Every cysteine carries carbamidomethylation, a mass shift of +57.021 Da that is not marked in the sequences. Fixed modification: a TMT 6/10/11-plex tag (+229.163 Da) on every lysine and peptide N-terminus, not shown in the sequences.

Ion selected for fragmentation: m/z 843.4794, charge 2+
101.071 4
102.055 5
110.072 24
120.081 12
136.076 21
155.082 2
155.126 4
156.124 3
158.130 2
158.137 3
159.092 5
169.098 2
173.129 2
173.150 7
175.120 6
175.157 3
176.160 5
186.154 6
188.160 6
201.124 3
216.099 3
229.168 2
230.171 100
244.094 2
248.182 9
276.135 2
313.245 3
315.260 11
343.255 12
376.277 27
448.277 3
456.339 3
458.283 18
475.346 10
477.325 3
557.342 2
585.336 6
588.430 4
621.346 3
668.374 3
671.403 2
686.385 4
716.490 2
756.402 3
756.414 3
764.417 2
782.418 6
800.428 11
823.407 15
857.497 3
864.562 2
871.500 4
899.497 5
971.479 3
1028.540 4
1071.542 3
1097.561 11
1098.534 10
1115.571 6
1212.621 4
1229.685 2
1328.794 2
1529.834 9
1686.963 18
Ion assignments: y_1 +K at 376.277; y_2 +V at 475.346; y_3 +I at 588.430; y_4 +Q at 716.490; b_1 +L at 343.255; b_2 +D at 458.283; b_3 +Y at 621.346; b_5 +SD at 823.407; b_7 +FQ at 1098.534; a_1 at 315.260; immonium Q at 101.071; immonium F at 120.081; immonium Y at 136.076; cleaved tag at 230.171
Likeliest peptide: LDYSDFQIVK
Reliability: 99%
Mods: only the fixed ones
Calculated monoisotopic mass: 1684.9442 Da
Precursor mass error: +0.0 ppm
Intensity explained: 51%
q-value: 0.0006
From protein: Acylphosphatase-1 (ACYP1, P07311)

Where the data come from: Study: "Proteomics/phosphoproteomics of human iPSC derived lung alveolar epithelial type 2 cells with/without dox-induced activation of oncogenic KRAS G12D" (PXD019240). In terms of species, the sample is from Homo sapiens. Sample conditions: strain: iPSC line with NKX2-1 GFP and SFTPC tdTomato reporters; material: iPSC-derived alveolar epithelial type 2 cells; genotype: doxycycline-inducible KRAS G12D in AAVS1; extract: whole proteome; tmt mix: doxycycline vs vehicle. Cleaved with trypsin. Note that the instrument was Q Exactive HF-X. The peak lists were processed by MaxQuant, which moves fragments of known charge to their 1+ m/z.